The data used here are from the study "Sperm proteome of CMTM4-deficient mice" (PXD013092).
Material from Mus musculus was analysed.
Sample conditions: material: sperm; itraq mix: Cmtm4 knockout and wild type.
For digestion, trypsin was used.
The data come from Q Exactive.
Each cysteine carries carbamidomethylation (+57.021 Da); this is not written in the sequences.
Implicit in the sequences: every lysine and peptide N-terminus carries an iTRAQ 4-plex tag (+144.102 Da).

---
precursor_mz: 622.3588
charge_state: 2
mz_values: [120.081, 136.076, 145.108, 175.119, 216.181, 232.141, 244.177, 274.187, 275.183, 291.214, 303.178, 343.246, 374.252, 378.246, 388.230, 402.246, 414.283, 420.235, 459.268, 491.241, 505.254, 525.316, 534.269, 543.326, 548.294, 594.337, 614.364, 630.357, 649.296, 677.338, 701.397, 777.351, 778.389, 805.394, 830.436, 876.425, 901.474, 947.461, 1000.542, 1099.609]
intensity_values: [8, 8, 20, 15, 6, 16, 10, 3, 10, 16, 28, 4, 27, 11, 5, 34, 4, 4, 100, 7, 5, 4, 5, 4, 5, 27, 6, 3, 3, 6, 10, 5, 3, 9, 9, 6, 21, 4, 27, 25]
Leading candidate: VVAEALENVR
Certainty: 0.99
Modified residues: only the fixed ones
Chemical formula: C51[13C]3H94N15[15N]O17
Precursor error: -1.9 ppm
Matched intensity: 29%
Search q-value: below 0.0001
Protein's organism: Mus musculus
Stretches of unproven order: L6-E7
Fragment ions: 175.119 y1 | 274.187 y2 | 388.230 y3 | 630.357 y5 | 701.397 y6 | 830.436 y7 | 901.474 y8 | 1000.542 y9 | 244.177 b1 | 343.246 b2 | 414.283 b3 | 543.326 b4 | 614.364 b5 | 525.316 b4-H2O | 216.181 a1 | 145.108 whole tag